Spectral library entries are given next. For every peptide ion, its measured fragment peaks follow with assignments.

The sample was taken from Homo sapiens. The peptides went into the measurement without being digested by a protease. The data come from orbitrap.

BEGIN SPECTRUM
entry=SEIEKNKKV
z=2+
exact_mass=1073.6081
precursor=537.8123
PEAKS
84.081  0.05 [imm(K-17)]
86.097  0.11 [imm(L/I)]
129.103  0.19
154.050  0.02
167.056  0.05
171.076  0.02
189.087  0.16 [a2]
217.083  0.26 [b2]
240.135  0.03
243.142  0.03
246.182  0.08 [y2]
300.063  0.08
330.168  0.04 [b3]
374.278  0.02 [y3]
459.211  0.02 [b4]
470.269  0.02 [b8-18(2+)]
470.761  0.04 [b8-17(2+)]
485.283  0.02
499.341  0.02
500.279  0.02
597.117  0.14
601.115  0.10
613.370  0.03
616.417  0.07 [y5]
628.381  0.06
701.347  0.03 [b6]
721.047  0.02
727.448  0.02 [y6-18]
741.462  0.18
745.461  0.13 [y6]
812.420  0.02 [b7-17]
829.447  0.07 [b7]
831.066  0.03
833.062  0.05
858.540  0.38 [y7]
957.538  0.32 [b8]
975.547  0.22
987.585  0.03 [y8]
1056.598  0.10
1074.617  1.00 [parent]
END SPECTRUM
Conf.: near certain

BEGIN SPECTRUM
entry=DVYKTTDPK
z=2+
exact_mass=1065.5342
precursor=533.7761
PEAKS
74.060  0.11 [imm(T)]
84.045  0.05
84.081  0.20 [imm(K-17)]
86.097  0.11
110.072  0.09
116.071  0.05
129.103  0.40 [y1-18]
136.076  0.17 [imm(Y)]
147.113  0.16 [y1]
175.120  0.13
183.113  0.06
185.092  0.06
187.108  0.16 [a2]
201.124  0.06
215.102  0.08 [b2]
217.314  0.05
226.155  0.17 [y2-18]
239.094  0.04
244.166  1.00 [y2]
259.165  0.04
291.095  0.04
292.165  0.15 [int YK]
429.236  0.06
431.271  0.07
446.225  0.10 [int KTTD]
501.274  0.06
515.255  0.05
530.342  0.11
591.276  0.07
607.308  0.05 [b5]
609.292  0.16
689.385  0.05 [y6]
700.363  0.05
701.377  0.10
726.458  0.30
805.374  0.05 [b7-18]
806.366  0.05 [b7-17]
823.386  0.33 [b7]
852.433  0.07 [y7]
1031.501  0.09
END SPECTRUM
Conf.: near certain

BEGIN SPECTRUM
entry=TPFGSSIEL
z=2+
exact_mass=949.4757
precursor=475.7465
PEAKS
72.082  0.17
84.045  0.12 [imm(E-18)]
86.097  1.00 [imm(L/I)]
89.060  0.10
102.056  0.36 [imm(E)]
120.081  0.09 [imm(F)]
130.051  0.03
132.102  0.76 [y1]
133.086  0.10
139.125  0.11
169.134  0.04
171.113  0.04 [a2]
171.150  0.09
173.129  0.03
197.129  0.18
199.108  0.04 [b2]
199.145  0.03
207.113  0.07
219.135  0.09
235.108  0.03
243.135  0.37 [y2-18]
245.129  0.04 [int PF]
279.638  0.03
302.151  0.05 [int PFG]
346.178  0.04 [b3]
371.172  0.04
389.184  0.08 [int PFGS]
403.199  0.04 [b4]
419.158  0.03
458.206  0.03
490.231  0.04 [b5]
541.243  0.09
559.253  0.16 [b6-18]
577.262  0.09 [b6]
654.330  0.03
662.351  0.06 [a7]
672.338  0.11 [b7-18]
690.343  0.04 [b7]
752.380  0.08 [y7]
819.387  0.04 [b8]
END SPECTRUM
Conf.: near certain

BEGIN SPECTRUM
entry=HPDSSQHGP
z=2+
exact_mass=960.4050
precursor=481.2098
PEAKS
67.716  0.06
70.066  0.09 [imm(P)]
100.209  0.02
105.950  0.02
110.072  1.00 [imm(H)]
116.071  0.10 [y1]
121.916  0.02
122.081  0.02
129.103  0.02
138.066  0.04
143.411  0.02
147.863  0.02
173.093  0.21 [y2]
195.088  0.03 [int HG]
216.729  0.14
234.136  0.03
235.119  0.16 [b2]
310.153  0.14 [y3]
332.138  0.03 [b3-18]
355.147  0.03 [y7-18(2+)]
381.169  0.03
385.849  0.02
386.662  0.02
395.167  0.09 [b7(2+)]
403.564  0.06
412.678  0.05 [y8(2+)]
414.668  0.05 [b8-18(2+)]
423.677  0.13 [b8(2+)]
463.195  0.04
612.269  0.03 [y6]
624.269  0.03 [a6]
634.256  0.16 [b6-18]
652.266  0.20 [b6]
681.307  0.03
709.281  0.08 [y7-18]
727.300  0.06 [y7]
771.315  0.07 [b7-18]
824.349  0.21 [y8]
943.401  0.16
961.406  0.33 [parent]
END SPECTRUM
Conf.: near certain